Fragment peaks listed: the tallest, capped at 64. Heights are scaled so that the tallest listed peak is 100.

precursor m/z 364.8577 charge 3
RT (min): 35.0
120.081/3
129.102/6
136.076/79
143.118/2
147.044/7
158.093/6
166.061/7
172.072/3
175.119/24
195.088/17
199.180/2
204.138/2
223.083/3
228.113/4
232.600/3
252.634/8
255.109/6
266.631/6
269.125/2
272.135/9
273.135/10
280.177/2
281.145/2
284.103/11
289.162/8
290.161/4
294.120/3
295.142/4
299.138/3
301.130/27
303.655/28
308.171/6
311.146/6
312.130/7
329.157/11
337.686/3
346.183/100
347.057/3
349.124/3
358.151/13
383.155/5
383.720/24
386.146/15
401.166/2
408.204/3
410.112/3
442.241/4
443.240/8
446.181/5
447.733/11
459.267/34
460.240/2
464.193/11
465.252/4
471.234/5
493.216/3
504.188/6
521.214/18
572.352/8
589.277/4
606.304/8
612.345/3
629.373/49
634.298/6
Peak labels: imm(Y) = 136.076, y1-NH3 = 158.093, internal GN = 172.072, y1 = 175.119, internal HG = 195.088, b3^2 = 232.600, y2-NH3 = 272.135, internal YH-CO = 273.135, y2 = 289.162, a2 = 299.138, internal YH = 301.130, internal HGL = 308.171, y3-NH3 = 329.157, y3 = 346.183, internal YHG = 358.151, y7^2 = 383.720, y4-NH3 = 442.241, b3-H2O = 446.181, y4 = 459.267, b3 = 464.193, y8^2 = 465.252, internal YHGL = 471.234, a4 = 493.216, b4 = 521.214, y5 = 572.352, a5 = 606.304, y6-NH3 = 612.345, y6 = 629.373, b5 = 634.298
Assignment: YYHGLLGNR
How sure: 0.99
Molecular formula: C50H73N15O13
Mass error: +0.0 ppm
Share of listed intensity explained: 72%
Organism: Homo sapiens
Stretches of unproven order: none

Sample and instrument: Material from Homo sapiens was analysed. Recorded for this sample: clinical group: histologically normal; time: adult; material: monocytes; extract: basic reversed-phase peptide fractionation; method: basic reversed-phase fractionation, LTQ Orbitrap Elite; fraction: 22. The fragmentation method was HCD.